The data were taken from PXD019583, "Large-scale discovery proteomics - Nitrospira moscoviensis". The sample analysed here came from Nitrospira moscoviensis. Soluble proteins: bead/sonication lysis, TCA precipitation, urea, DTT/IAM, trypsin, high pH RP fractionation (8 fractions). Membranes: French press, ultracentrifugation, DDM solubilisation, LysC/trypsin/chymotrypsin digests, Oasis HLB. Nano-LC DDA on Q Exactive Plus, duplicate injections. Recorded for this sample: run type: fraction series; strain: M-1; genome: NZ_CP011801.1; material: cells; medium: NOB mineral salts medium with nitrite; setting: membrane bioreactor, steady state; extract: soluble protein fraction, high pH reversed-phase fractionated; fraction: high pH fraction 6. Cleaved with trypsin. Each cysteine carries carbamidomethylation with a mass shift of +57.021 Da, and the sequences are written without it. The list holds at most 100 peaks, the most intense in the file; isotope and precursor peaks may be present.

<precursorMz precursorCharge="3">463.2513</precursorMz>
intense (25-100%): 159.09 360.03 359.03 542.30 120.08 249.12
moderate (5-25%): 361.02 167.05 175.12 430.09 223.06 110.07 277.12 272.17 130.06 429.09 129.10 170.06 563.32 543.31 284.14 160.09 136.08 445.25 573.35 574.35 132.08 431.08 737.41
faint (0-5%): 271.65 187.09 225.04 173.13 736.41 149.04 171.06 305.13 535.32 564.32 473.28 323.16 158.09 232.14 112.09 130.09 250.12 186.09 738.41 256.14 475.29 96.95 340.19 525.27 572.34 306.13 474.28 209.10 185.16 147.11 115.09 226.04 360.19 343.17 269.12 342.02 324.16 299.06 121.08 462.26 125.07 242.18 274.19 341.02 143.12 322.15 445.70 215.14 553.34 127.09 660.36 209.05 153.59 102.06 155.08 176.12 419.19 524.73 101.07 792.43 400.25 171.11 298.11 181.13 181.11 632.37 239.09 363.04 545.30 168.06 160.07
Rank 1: KLTGYPWPGNVR, probability 99%
Modifications: none
Molecular formula: C65H98N18O16
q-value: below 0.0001
Order not fixed by the main ion series: K1-L2, T3-G4, G9-N10
Interpreted peaks:
- imm(R-NH3), 112.09
- imm(Y), 136.08
- y1-NH3+, 158.09
- imm(W), 159.09
- imm(W) M+1, 160.09
- y1+, 175.12
- y1+ M+1, 176.12
- b2+, 242.18
- internal PGN, 269.12
- y5++, 271.65
- y2+, 274.19
- b4+, 400.25
- internal TGYP, 419.19
- y4+, 445.25
- y5-NH3+, 525.27
- a5+, 535.32
- y5+, 542.30
- y5+ M+1, 543.31
- b5-H2O+, 545.30
- b5+, 563.32
- b5+ M+1, 564.32
- a6+, 632.37
- b6+, 660.36